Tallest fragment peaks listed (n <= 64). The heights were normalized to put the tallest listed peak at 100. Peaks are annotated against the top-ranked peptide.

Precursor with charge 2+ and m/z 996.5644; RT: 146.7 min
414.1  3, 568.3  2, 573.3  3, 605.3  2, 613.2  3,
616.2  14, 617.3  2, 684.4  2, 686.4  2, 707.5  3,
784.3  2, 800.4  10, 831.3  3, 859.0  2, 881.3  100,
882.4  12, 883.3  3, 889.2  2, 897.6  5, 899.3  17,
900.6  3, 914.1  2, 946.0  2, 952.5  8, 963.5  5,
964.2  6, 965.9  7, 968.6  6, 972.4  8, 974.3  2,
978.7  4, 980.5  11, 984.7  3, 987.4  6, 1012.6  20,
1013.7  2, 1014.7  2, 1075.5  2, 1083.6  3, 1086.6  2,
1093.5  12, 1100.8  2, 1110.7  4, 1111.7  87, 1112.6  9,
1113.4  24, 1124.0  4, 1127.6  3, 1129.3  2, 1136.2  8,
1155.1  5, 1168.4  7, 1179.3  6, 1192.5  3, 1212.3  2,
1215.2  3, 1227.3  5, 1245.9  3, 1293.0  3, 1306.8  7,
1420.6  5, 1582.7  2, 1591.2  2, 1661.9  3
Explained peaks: 616.2: y(5), 784.3: y(7), 881.3: y(8), 980.5: y(9), 1093.5: y(10), 1192.5: y(11), 1306.8: y(12), 1661.9: y(15), 573.3: b(3), 686.4: b(4), 800.4: b(5), 899.3: b(6), 1012.6: b(7), 1111.7: b(8), 963.5: y(9)-NH3, 1075.5: y(10)-H2O, 984.7: a(7), 1083.6: a(8), 617.3: y(5) 13C, 1013.7: b(7) 13C, 1112.6: b(8) 13C
Hits:
* [+229.1629]-TLELNVLVPPAPPSC[+57.0215]R | 99%
Modifications: a TMT 6/10/11-plex tag on the N-terminus and carbamidomethylation on C15 | Molecular formula: C86[13C]4H151N22[15N]O25S | Calculated monoisotopic mass: 1991.1077 Da | Mass error: +3.3 ppm | Matched intensity: 63% | From protein: Endothelial cell-selective adhesion molecule (ESAM, Q96AP7) | Species: Homo sapiens | Precursor neutral mass: 1991.114 Da

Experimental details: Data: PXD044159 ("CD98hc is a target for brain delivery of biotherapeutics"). The sample was prepared from Homo sapiens. enzyme=trypsin. Acquired on Orbitrap Fusion with CID. Low-resolution MS/MS; allow 0.5 m/z on fragment masses.